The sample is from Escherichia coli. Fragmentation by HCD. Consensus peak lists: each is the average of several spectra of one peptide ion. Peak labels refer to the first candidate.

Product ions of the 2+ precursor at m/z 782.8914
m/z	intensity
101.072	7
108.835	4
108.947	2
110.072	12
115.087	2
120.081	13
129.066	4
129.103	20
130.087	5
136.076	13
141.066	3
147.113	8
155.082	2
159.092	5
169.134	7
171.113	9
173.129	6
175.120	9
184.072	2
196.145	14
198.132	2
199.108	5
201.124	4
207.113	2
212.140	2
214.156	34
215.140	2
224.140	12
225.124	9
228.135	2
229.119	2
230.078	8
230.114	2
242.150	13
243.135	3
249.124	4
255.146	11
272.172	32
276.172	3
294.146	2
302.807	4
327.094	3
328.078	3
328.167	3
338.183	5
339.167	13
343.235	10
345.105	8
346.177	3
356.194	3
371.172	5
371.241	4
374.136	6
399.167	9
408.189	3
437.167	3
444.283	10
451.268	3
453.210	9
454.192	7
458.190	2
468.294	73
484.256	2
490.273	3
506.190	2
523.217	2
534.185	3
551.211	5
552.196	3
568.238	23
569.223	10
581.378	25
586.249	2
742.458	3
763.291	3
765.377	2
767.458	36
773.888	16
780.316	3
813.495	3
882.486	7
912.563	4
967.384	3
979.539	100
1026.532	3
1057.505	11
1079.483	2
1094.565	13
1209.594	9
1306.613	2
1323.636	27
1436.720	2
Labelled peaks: 175.120 -> y1 +R | 272.172 -> y2 +P | 371.241 -> y3 +V | 468.294 -> y4 +P | 581.378 -> y5 +L | 767.458 -> y6 +W | 882.486 -> y7 +D | 979.539 -> y8 +P | 490.273 -> y8 2+ | 1094.565 -> y9 +D | 1209.594 -> y10 +D | 1323.636 -> y11 +N | 1436.720 -> y12 +L | 242.150 -> b2 +QL | 356.194 -> b3 +N | 586.249 -> b5 +DD | 255.146 -> y2-NH3 | 451.268 -> y4-NH3 | 1306.613 -> y11-NH3 | 224.140 -> b2-H2O | 225.124 -> b2-NH3 | 338.183 -> b3-H2O | 339.167 -> b3-NH3 | 453.210 -> b4-H2O | 454.192 -> b4-NH3 | 568.238 -> b5-H2O | 569.223 -> b5-NH3 | 780.316 -> b7-H2O | 967.384 -> b8-NH3 | 1079.483 -> b9-H2O | 101.072 -> a1 | 214.156 -> a2 | 773.888 -> prec-H2O 2+ | 228.135 -> LN internal | 230.078 -> ND internal | 345.105 -> NDD internal | 399.167 -> PDW internal | 458.190 -> LNDD internal | 159.092 -> imm. W
Best candidate: QLNDDPDWLPVPR, probability 0.99
Molecular formula: C70H105N19O22
Matched intensity: 68%
Stretches of unproven order: none